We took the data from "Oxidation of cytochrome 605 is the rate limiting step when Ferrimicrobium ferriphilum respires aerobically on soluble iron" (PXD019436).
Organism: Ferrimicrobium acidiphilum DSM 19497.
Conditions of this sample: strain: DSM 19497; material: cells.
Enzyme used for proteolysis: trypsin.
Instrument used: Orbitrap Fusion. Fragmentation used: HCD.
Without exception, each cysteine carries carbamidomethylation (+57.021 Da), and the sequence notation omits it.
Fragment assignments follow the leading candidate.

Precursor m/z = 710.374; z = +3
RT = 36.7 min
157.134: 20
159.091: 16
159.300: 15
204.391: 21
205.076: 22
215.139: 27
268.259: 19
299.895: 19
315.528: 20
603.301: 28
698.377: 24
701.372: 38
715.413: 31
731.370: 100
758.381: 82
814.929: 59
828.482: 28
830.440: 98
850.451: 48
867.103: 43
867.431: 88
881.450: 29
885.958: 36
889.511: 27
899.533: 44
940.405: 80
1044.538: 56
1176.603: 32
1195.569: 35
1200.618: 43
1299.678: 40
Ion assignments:
y5: 603.301
y6: 731.370
y7: 830.440
y9: 1044.538
y14(2+): 758.381
b8: 828.482
b9: 899.533
b12: 1200.618
b13: 1299.678
b7-17: 698.377
int. TL: 215.139
Top hit: KLGDVTTLAN(deam)ADVVQEIADR
Match probability: 85%
Not ruled out: none close
Molecular formula: C90H153N25O34
Calculated mass: 2128.1012 Da
Bond coverage: 8 of 19
Protein's organism: Ferrimicrobium acidiphilum
Measured neutral mass: 2128.100 Da
Residues whose order the peaks leave open: K1-T6, T7-L8, N10-A11, E16-R20